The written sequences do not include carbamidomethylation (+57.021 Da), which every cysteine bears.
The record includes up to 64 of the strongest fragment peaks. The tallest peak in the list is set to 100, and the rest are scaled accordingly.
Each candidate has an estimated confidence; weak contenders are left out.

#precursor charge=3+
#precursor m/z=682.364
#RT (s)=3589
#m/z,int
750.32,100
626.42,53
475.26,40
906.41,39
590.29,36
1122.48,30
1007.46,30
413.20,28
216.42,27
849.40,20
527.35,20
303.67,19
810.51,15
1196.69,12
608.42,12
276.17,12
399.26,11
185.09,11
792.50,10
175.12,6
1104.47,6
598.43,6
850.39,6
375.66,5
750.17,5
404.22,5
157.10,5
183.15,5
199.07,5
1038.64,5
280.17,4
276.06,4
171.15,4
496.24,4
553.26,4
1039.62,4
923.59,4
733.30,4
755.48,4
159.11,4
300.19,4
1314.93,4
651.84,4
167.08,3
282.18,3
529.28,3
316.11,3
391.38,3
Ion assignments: 157.10 GV internal, 167.08 PS-H2O internal, 175.12 y1, 185.09 PS internal, 276.06 CD internal, 276.17 y2, 282.18 VIS-H2O internal, 300.19 VIS internal, 375.66 y6^2, 399.26 VISV internal, 404.22 y3, 413.20 PSID internal, 475.26 y4, 527.35 b5, 590.29 y5, 598.43 a6, 608.42 b6-H2O, 626.42 b6, 733.30 y6-NH3, 750.32 y6, 792.50 b8-H2O, 810.51 b8, 849.40 y7, 906.41 y8, 923.59 b9, 1007.46 y9, 1104.47 y10-H2O, 1122.48 y10, 1196.69 b12
Match: KVISVVPSIDTGVCDAQTR [confident, 99%]
Chemical formula: C86H149N25O30S; Backbone bonds with an ion: 13 of 18; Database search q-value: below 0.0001; Organism: Streptococcus mutans; Precursor neutral mass: 2044.070 Da; Order not fixed by the main ion series: K1-V5, P7-S8

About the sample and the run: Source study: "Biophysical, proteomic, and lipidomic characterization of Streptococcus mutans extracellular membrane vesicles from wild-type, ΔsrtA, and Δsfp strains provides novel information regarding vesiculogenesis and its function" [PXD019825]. Material from Streptococcus mutans serotype C was analysed. The protease here was trypsin. Mass spectrometer used: Q Exactive HF.